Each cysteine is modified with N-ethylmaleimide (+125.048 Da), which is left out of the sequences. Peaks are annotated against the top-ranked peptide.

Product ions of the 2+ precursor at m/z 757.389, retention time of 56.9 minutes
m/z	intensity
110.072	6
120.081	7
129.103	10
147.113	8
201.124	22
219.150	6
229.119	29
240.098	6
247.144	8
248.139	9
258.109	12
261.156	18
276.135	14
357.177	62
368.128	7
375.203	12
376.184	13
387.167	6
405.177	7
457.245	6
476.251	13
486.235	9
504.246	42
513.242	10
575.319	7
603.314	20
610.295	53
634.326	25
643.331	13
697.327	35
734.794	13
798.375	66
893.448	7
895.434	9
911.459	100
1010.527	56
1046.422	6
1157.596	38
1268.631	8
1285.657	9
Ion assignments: Imm-H (110.072) | Imm-F (120.081) | y1-H2O (129.103) | y1 (147.113) | a2 (201.124) | internal FV-CO (219.150) | b2 (229.119) | internal EQ-H2O (240.098) | internal FV (247.144) | internal QF-CO (248.139) | internal EQ (258.109) | y2 (261.156) | internal QF (276.135) | b3 (357.177) | internal QFV (375.203) | y3 (376.184) | internal EQF-H2O (387.167) | internal EQF (405.177) | a4 (476.251) | b4-H2O (486.235) | b4 (504.246) | y4 (513.242) | a5 (575.319) | b5 (603.314) | y5 (610.295) | y11-H2O(2+) (634.326) | y11(2+) (643.331) | y6 (697.327) | y7 (798.375) | y8-H2O (893.448) | y8 (911.459) | y9 (1010.527) | y10 (1157.596) | y11-NH3 (1268.631) | y11 (1285.657)
Potential peptides:
1) VEQFVLTSPHDNK (high, 99%)
Mods: none | Formula: C67H104N18O22 | Monoisotopic mass: 1512.7573 Da | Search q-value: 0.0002 | Precursor neutral mass: 1512.763 Da | Order not shown by the fragments: V1-E2

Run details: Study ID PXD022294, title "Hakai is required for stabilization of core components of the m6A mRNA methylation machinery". Taxonomy: Drosophila melanogaster. Protein digestion was performed with trypsin. Acquisition: HCD on Q Exactive Plus.